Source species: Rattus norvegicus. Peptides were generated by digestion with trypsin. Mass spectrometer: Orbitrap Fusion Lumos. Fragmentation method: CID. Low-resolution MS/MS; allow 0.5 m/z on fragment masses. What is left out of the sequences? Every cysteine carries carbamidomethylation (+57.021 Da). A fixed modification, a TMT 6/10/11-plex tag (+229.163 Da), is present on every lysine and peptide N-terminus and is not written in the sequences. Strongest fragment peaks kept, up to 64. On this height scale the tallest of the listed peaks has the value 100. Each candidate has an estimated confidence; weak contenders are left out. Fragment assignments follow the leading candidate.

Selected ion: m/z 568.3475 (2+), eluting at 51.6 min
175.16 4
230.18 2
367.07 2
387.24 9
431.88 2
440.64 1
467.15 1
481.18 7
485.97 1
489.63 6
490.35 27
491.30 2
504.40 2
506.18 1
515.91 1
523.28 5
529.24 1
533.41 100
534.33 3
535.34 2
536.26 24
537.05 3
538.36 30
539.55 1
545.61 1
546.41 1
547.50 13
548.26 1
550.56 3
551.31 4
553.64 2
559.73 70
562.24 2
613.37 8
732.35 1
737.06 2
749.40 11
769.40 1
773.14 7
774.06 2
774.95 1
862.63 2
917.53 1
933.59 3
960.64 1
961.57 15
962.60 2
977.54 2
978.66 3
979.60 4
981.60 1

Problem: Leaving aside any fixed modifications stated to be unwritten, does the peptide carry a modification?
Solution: No, nothing to report.

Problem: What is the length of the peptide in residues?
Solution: The peptide is 7 residues long.

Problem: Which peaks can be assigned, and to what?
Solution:
- 175.16: y1
- 387.24: y3
- 613.37: y5
- 523.28: b2
- 749.40: b4
- 961.57: b6
- 933.59: a6
- 559.73: prec-H2O^2
- 962.60: b6 13C

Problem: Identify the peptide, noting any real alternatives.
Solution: HRPELVR (99%)

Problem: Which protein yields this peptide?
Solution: 3-alpha-hydroxysteroid dehydrogenase (Akr1c9, P23457), residues 90 to 96; number of other genes with the same peptide: 4.

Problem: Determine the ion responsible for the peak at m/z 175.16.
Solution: The ion at m/z 175.16 is y1, corresponding to the last residue (R), charge 1+.